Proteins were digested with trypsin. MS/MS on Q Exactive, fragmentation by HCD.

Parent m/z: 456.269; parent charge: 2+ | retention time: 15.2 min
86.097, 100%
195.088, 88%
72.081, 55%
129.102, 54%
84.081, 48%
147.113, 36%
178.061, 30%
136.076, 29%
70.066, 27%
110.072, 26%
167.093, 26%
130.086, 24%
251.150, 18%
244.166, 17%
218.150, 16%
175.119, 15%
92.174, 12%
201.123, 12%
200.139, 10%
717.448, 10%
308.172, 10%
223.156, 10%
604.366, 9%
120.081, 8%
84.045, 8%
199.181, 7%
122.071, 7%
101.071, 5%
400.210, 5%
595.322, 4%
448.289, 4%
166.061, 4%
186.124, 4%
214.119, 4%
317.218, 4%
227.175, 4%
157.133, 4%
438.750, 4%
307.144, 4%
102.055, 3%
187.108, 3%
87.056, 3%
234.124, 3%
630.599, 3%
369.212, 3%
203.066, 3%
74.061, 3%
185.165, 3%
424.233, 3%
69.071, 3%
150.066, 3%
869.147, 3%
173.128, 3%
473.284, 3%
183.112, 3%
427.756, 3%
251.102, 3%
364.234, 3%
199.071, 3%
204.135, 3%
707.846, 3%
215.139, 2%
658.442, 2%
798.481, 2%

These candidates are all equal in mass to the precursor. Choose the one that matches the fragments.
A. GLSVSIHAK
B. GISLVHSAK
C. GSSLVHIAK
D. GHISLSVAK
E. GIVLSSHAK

D, sequence GHISLSVAK.

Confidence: 0.99
Annotated peaks: 72.081 [immonium V], 84.081 [immonium K-17], 86.097 [immonium L/I], 110.072 [immonium H], 129.102 [y1-18], 130.086 [y1-17], 147.113 [y1], 167.093 [a2], 187.108 [int(SV)], 195.088 [b2], 200.139 [y2-18], 201.123 [y2-17], 218.150 [y2], 223.156 [int(HI-28)], 251.150 [int(HI)], 308.172 [b3], 317.218 [y3], 427.756 [y8(2+)], 595.322 [b6], 604.366 [y6], 717.448 [y7]